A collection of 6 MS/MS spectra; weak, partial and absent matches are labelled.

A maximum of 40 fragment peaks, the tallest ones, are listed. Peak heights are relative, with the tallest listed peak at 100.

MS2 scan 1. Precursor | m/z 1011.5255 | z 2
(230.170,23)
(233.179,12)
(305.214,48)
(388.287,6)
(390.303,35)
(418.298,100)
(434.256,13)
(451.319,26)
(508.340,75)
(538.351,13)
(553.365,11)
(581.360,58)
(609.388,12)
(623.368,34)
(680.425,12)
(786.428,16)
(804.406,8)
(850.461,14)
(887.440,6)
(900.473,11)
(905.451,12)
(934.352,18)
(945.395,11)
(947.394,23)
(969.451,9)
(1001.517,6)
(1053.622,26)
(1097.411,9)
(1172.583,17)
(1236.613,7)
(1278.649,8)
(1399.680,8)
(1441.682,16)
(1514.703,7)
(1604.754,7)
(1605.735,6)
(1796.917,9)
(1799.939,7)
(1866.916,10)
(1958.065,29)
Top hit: [TMTpro]-IYPGDGDTNYNGK[TMTpro] (good)
Annotation: y1+ at 451.319; y2+ at 508.340; y8+ at 1172.583; y11+ at 1441.682; y12+ at 1604.754; b1+ at 418.298; b2+ at 581.360; b5+ at 850.461; b11+ at 1514.703; a1+ at 390.303; a2+ at 553.365; intact tag at 305.214

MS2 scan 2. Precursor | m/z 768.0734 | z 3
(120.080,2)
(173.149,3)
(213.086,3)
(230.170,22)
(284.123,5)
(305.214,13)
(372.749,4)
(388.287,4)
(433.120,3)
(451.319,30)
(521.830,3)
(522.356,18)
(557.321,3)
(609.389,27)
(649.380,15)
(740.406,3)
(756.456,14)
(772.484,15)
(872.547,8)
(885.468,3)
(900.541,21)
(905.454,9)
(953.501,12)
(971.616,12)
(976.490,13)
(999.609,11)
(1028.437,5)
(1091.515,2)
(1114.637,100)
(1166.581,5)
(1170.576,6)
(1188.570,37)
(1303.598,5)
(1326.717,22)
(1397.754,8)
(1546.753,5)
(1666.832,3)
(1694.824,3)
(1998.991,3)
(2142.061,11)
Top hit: [+304.2071]-K[+304.2071]C[+45.9877]LDEEM[+15.9949]NAFK[+304.2071] (fair)
Annotation: y1+ at 451.319; y7+ at 1188.570; y8+ at 1303.598; b3+ at 999.609; b4+ at 1114.637; y7-H2O+ at 1170.576; a3+ at 971.616; imm. F at 120.080; intact tag at 305.214

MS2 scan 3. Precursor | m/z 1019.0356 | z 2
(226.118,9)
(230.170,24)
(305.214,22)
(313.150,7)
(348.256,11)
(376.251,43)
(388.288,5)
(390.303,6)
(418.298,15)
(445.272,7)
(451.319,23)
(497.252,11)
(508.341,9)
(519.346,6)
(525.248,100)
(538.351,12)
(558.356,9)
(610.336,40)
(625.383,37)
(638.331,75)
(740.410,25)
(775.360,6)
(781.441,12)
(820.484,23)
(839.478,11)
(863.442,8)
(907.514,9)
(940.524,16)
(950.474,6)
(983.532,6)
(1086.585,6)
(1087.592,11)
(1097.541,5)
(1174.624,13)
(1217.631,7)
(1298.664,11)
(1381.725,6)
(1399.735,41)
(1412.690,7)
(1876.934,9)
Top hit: [+304.2071]-AC[+45.9877]IPQSFTVDSSK[+304.2071] (good)
Annotation: y1+ at 451.319; y2+ at 538.351; y3+ at 625.383; y4+ at 740.410; y5+ at 839.478; y6+ at 940.524; y7+ at 1087.592; y8+ at 1174.624; y10+ at 1399.735; b1+ at 376.251; b2+ at 525.248; b3+ at 638.331; b5+ at 863.442; b6+ at 950.474; b7+ at 1097.541; b10+ at 1412.690; y10-H2O+ at 1381.725; a1+ at 348.256; a2+ at 497.252; a3+ at 610.336; int. PQ at 226.118; int. PQS at 313.150; intact tag at 305.214

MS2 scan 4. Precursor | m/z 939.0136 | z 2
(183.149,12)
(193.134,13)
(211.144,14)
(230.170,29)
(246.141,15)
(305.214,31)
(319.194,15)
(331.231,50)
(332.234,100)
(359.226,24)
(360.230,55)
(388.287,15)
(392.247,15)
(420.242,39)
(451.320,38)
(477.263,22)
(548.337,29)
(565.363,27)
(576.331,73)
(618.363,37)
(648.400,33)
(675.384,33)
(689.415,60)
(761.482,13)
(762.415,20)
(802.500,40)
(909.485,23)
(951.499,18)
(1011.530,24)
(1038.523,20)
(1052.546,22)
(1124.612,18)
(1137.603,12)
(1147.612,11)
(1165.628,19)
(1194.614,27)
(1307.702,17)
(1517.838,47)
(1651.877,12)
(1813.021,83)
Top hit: [+304.2071]-DGVILC[+45.9877]TLM[+15.9949]NK[+304.2071] (good)
Annotation: y1+ at 451.320; y2+ at 565.363; b1+ at 420.242; b2+ at 477.263; b3+ at 576.331; b4+ at 689.415; b5+ at 802.500; b6+ at 951.499; b7+ at 1052.546; b8+ at 1165.628; y3-CH4SO+ at 648.400; y4-CH4SO+ at 761.482; y6-CH4SO+ at 1011.530; y7-CH4SO+ at 1124.612; b8-H2O+ at 1147.612; a1+ at 392.247; a3+ at 548.337; intact tag at 305.214

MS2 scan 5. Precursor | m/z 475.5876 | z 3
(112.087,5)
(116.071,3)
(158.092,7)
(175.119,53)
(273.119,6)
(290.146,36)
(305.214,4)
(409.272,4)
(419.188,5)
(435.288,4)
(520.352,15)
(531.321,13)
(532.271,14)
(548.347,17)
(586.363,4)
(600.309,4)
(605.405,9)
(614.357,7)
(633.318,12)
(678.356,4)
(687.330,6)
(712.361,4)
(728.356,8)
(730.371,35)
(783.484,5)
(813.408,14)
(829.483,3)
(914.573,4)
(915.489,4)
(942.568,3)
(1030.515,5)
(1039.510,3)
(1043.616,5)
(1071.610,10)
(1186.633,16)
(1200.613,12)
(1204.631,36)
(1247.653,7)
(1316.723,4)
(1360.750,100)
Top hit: [TMTpro]-SRM[Oxidation]PTLEDR (firm)
Annotation: y1+ at 175.119; y2+ at 290.146; y3+ at 419.188; y4+ at 532.271; y5+ at 633.318; y6+ at 730.371; b2+ at 548.347; y1-NH3+ at 158.092; y2-NH3+ at 273.119; y6-H2O+ at 712.361; y7-CH4SO+ at 813.408; b2-NH3+ at 531.321; b3-NH3+ at 678.356; b5-CH4SO+ at 829.483; b6-CH4SO+ at 942.568; b7-CH4SO+ at 1071.610; b8-CH4SO+ at 1186.633; a2+ at 520.352; imm. R-NH3 at 112.087; intact tag at 305.214

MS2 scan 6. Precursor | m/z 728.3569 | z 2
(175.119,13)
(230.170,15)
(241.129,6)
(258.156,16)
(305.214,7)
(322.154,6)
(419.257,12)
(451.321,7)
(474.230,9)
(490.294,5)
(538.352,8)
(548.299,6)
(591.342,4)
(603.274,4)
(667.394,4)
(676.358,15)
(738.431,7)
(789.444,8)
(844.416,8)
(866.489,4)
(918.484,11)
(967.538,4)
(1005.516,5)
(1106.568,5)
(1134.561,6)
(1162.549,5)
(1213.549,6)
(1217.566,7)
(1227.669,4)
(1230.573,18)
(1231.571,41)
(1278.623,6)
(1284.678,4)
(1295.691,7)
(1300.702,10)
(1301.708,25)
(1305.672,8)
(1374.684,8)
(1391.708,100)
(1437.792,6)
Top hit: [TMTpro]-NEQLESEM[Oxidation]R (firm)
Annotation: y1+ at 175.119; y2+ at 322.154; b1+ at 419.257; b2+ at 548.299; b3+ at 676.358; b4+ at 789.444; b5+ at 918.484; b6+ at 1005.516; b7+ at 1134.561; y2-CH4SO+ at 258.156; y4-CH4SO+ at 474.230; y5-CH4SO+ at 603.274; y7-CH4SO+ at 844.416; a7+ at 1106.568; intact tag at 305.214

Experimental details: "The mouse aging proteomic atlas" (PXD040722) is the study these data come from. Sample origin: Mus musculus. The proteins had been digested by trypsin. The peptides were measured on Orbitrap Fusion Lumos.